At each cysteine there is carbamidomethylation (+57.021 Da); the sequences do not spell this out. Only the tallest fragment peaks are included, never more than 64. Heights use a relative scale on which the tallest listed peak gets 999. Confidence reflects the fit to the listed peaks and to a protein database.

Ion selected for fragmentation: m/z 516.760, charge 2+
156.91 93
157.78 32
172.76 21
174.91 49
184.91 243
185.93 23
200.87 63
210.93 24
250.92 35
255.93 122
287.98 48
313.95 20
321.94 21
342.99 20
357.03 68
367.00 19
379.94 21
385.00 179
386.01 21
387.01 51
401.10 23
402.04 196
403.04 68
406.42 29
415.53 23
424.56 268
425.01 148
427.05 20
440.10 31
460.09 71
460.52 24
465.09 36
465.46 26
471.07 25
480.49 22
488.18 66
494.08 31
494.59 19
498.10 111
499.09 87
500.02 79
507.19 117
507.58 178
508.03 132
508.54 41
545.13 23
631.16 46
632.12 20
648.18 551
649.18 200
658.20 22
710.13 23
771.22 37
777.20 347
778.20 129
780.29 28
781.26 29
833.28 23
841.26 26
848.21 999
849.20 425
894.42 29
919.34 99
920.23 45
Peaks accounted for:
174.91	y1 +R
287.98	y2 +L
402.04	y3 +N
648.18	y5 +MD
777.20	y6 +E
848.21	y7 +A
424.56	y7^2
919.34	y8 +A
460.09	y8^2
184.91	b2 +LA
255.93	b3 +A
385.00	b4 +E
367.00	b4-18
498.10	b5-18
841.26	b8-17
357.03	a4
156.91	y1-18 or a2
507.58	precursor-18^2
386.01	b4+i
403.04	y3+i
649.18	y5+i
778.20	y6+i
849.20	y7+i
920.23	y8+i
Candidates:
#1 LAAEMDNLR [0.99]
Formula: C42H73N13O15S | Calculated mass: 1031.5070 Da | Share of listed intensity explained: 74% | Cleavages seen: 7 of 8 | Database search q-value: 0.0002 | Precursor neutral mass: 1031.505 Da | Order taken from the database: M5-D6

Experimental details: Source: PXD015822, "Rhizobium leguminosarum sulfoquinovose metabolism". The biological source of the sample is Rhizobium cf. leguminosarum. Experimental condition: material: whole cell lysate; treatment: sulfoquinovose. The digestion used trypsin. Run on LTQ Orbitrap Elite, fragmented with CID. Fragments were measured at unit resolution, so match them within 0.5 m/z.